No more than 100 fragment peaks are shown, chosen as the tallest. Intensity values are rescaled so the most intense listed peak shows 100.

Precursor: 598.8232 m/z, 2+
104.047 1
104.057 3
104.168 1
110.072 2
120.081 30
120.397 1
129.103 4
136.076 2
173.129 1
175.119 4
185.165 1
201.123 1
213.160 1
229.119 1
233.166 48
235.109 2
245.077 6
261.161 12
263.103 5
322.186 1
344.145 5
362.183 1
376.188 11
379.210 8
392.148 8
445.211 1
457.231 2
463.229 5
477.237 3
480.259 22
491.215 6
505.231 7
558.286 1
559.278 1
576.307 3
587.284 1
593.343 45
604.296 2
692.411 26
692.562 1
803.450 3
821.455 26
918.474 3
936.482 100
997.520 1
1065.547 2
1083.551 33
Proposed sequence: IFDEVITGFR [high, 99%]
Molecular formula: C56H85N13O16
Monoisotopic mass: 1195.6237 Da
Precursor error: +6.8 ppm
Intensity explained: 95%
Bonds covered: 9 of 9
From protein: Glutamate-1-semialdehyde 2,1-aminomutase (hemL, A0A1M6L7K0)
Precursor neutral mass: 1195.632 Da
Cleavage: one end was not made by the enzyme
Fragment matches:
imm. F 120.08
y(1)+ 175.12
internal-VI-CO 185.17
internal-EV-CO 201.12
internal-VI 213.16
internal-EV 229.12
a(2)+ 233.17
internal-FD-CO 235.11
internal-DE 245.08
b(2)+ 261.16
internal-FD 263.10
y(2)+ 322.19
internal-DEV 344.15
y(3)-NH3+ 362.18
b(3)+ 376.19
y(3)+ 379.21
internal-FDE 392.15
internal-DEVI 457.23
y(4)-NH3+ 463.23
a(4)+ 477.24
y(4)+ 480.26
internal-FDEV 491.22
b(4)+ 505.23
a(5)+ 576.31
y(5)+ 593.34
b(5)+ 604.30
y(6)+ 692.41
y(7)-H2O+ 803.45
y(7)+ 821.46
y(8)-H2O+ 918.47
y(8)+ 936.48
y(9)-H2O+ 1065.55
y(9)+ 1083.55

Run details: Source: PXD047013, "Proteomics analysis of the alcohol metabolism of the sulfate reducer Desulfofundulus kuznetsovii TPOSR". The sample originates from Desulfofundulus sp. TPOSR. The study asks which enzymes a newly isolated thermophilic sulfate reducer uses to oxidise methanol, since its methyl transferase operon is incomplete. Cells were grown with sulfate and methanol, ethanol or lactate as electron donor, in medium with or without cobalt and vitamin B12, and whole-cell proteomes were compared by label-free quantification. Sample conditions: strain: TPOSR (DSM 110707); genome: GCF_011393055.1; material: cells; treatment: lactate (20 mM) as electron donor; time: mid-exponential phase. Digested with trypsin. For these measurements the instrument was Orbitrap Exploris 480 and fragmentation was done by HCD.